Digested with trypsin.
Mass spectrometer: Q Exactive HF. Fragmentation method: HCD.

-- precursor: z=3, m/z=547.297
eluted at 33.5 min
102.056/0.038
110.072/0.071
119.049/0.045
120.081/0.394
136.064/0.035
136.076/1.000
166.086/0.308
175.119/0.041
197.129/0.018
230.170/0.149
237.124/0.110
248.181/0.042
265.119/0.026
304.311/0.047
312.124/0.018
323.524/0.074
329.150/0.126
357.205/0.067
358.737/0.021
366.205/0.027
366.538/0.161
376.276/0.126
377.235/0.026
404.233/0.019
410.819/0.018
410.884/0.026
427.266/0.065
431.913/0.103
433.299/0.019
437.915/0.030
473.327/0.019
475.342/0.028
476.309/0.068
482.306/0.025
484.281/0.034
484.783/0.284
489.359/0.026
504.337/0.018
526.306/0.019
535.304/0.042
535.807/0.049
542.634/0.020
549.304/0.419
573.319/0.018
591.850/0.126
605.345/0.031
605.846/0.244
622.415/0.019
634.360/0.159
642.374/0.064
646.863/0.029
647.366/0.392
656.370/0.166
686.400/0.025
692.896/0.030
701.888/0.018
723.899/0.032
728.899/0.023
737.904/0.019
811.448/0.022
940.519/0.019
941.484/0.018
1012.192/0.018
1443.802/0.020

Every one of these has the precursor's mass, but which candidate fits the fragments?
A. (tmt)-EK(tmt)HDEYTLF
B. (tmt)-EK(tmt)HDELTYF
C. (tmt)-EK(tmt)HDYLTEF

Final answer: B, (tmt)-EK(tmt)HDELTYF. Matched ions (b and y): 6 for A, 9 for B and 5 for C.

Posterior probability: 0.99
Marked peaks: 166.086 = y1 +F; 329.150 = y2 +Y; 358.737 = b2^2+ +(tmt)-EK(tmt); 427.266 = b3^2+ +H; 484.783 = b4^2+ +D; 549.304 = b5^2+ +E; 605.846 = b6^2+ +L; 656.370 = b7^2+ +T; 737.904 = b8^2+ +Y; 647.366 = b7-H2O^2+; 728.899 = b8-H2O^2+; 237.124 = int. TY-CO; 265.119 = int. TY; 102.056 = imm. E; 110.072 = imm. H; 120.081 = imm. F; 136.076 = imm. Y; 230.170 = tag ion